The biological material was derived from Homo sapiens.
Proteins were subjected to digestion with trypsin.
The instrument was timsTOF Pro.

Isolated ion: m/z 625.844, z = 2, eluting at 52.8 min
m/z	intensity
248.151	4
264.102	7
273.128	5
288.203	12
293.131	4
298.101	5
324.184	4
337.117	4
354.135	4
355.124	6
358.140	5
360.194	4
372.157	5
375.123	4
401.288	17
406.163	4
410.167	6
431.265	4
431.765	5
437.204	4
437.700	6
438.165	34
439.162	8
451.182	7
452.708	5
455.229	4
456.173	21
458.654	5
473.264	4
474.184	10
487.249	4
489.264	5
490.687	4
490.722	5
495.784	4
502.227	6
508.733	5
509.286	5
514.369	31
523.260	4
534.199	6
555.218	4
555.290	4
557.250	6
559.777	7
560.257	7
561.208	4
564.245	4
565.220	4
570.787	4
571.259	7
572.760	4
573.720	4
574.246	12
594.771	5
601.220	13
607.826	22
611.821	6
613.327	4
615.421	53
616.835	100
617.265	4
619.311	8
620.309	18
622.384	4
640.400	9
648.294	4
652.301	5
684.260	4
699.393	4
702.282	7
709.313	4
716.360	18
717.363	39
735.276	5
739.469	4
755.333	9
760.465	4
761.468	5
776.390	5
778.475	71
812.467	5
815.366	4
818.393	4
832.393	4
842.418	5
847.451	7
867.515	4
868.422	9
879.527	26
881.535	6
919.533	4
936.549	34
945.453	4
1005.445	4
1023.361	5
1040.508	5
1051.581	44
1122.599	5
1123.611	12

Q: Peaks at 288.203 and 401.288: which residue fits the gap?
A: The match is leucine or isoleucine (L/I): gap 113.085, residue mass 113.084.

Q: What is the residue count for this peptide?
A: Number of residues: 11.

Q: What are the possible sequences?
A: QADGTYTLIIR (prob. 0.99)

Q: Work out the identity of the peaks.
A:
288.203,y2+
298.101,b3-NH3+
354.135,b4-H2O+
355.124,b4-NH3+
372.157,b4+
401.288,y3+
431.265,y7-H2O++
456.173,b5-NH3+
514.369,y4+
615.421,y5+
616.835,precursor-H2O++
760.465,y6-H2O+
761.468,y6-NH3+
778.475,y6+
832.393,b8-H2O+
879.527,y7+
919.533,y8-NH3+
936.549,y8+
945.453,b9-H2O+
1051.581,y9+
1122.599,y10+

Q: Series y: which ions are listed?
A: y2, y3, y4, y5, y6, y7, y8, y9 and y10.

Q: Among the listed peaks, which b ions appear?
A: b4.

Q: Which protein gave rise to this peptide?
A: 26S proteasome non-ATPase regulatory subunit 3 (PSMD3, O43242), residues 387 to 397.

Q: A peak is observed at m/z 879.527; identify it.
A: The annotation at m/z 879.527 is y7+, which stands for the last 7 residues (TYTLIIR), charge 1+.